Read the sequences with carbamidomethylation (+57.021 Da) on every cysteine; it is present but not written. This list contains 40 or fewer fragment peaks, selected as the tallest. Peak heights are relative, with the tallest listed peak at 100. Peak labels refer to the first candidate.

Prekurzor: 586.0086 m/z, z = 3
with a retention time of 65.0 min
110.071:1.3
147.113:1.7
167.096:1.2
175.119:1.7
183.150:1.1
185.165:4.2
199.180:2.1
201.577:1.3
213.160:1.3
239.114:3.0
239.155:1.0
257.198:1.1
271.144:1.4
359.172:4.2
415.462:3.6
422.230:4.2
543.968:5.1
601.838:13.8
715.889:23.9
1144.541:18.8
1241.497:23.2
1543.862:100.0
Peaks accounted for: 175.12 y1 +R; 601.84 y11^2; 715.89 y13^2 +LD; 1543.86 y14 +L; 213.16 b2 +VI; 185.17 a2
Peptide candidates: {"VILLDRYGPLAEAVAR": "90%"}
Molecular formula: C80H134N22O22
Calculated monoisotopic mass: 1755.0043 Da
Bond coverage: 4 of 15
Order taken from the database: V1-I2, L4-D5, R6-A15

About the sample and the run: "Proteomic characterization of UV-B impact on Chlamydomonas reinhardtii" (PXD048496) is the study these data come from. This one is from Chlamydomonas reinhardtii. The sample: material: cells, membrane-enriched pellet; treatment: control (UV-B blocked); time: 16 h; medium: High Salt Medium. Peptides were produced with trypsin as the protease. Instrument of acquisition: Q Exactive HF.